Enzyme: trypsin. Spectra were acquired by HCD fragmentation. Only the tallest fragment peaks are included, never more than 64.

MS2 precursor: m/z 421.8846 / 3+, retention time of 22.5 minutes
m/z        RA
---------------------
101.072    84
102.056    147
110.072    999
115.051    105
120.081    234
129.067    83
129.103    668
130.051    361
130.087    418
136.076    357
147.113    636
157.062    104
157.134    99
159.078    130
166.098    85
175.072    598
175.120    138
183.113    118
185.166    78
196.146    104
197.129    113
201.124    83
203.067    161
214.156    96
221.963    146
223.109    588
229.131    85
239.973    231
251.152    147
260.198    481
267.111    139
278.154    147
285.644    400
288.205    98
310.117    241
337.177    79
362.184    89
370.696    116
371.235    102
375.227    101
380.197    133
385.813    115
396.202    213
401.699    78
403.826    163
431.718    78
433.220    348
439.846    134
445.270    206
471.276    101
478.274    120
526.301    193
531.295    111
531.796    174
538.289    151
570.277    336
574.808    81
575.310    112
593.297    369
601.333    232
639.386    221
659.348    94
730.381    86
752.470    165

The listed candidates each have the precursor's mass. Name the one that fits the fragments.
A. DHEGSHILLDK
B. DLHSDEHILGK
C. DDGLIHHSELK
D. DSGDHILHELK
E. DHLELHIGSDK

The peptide is DSGDHILHELK (D). b and y ions matched to peaks: 3 for A, 2 for B, 3 for C, 9 for D and 2 for E.

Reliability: 0.99
Marked peaks:
102.06  imm. E
110.07  imm. H
129.10  y1-H2O
130.09  y1-NH3
147.11  y1
175.07  a2
203.07  b2
260.20  y2
310.12  int. GDH
362.18  int. LHE-H2O
371.24  y3-H2O
380.20  int. LHE
445.27  y7++
526.30  y4
531.30  y9++
574.81  y10++
575.31  y10++ isotope
639.39  y5
752.47  y6